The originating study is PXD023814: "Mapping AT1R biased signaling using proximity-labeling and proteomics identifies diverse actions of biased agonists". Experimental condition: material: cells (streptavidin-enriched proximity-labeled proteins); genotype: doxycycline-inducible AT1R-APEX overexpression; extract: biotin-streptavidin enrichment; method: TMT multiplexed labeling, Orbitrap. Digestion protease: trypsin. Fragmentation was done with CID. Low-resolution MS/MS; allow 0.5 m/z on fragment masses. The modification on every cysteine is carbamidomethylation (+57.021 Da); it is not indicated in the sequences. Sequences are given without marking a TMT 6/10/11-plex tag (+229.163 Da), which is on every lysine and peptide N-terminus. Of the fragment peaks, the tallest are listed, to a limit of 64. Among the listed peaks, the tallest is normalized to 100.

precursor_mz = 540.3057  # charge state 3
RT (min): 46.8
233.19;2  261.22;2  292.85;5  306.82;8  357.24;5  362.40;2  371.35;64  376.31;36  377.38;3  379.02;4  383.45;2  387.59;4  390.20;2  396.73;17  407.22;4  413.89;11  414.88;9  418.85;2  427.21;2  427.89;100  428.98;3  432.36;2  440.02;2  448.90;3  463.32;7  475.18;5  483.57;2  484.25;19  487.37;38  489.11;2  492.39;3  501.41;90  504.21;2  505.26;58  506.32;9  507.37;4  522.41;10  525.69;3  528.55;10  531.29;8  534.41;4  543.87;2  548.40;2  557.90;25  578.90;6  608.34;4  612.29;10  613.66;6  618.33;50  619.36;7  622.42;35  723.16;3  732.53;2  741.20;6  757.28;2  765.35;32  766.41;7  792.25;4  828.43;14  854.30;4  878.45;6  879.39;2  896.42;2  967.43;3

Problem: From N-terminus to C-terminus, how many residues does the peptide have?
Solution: Residues: 9.

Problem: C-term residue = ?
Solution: Lysine, written K.

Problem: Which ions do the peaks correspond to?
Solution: [(306.82, "b3 2+"), (371.35, "b4 2+"), (376.31, "y1"), (377.38, "y1 isotope"), (427.89, "b5 2+"), (475.18, "b2"), (501.41, "b6 2+"), (505.26, "y2"), (506.32, "y2 isotope"), (557.90, "b7 2+"), (612.29, "b3"), (618.33, "y3"), (619.36, "y3 isotope"), (622.42, "b8 2+"), (765.35, "y4"), (766.41, "y4 isotope"), (854.30, "b5"), (878.45, "y5"), (879.39, "y5 isotope")]

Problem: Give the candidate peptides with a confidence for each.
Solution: NMHELFLEK
Confidence in the match: 0.99

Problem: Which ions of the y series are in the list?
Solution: y1, y2, y3, y4 and y5.

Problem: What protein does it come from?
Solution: Insulin receptor substrate 4 (IRS4, O14654), residues 319 to 327.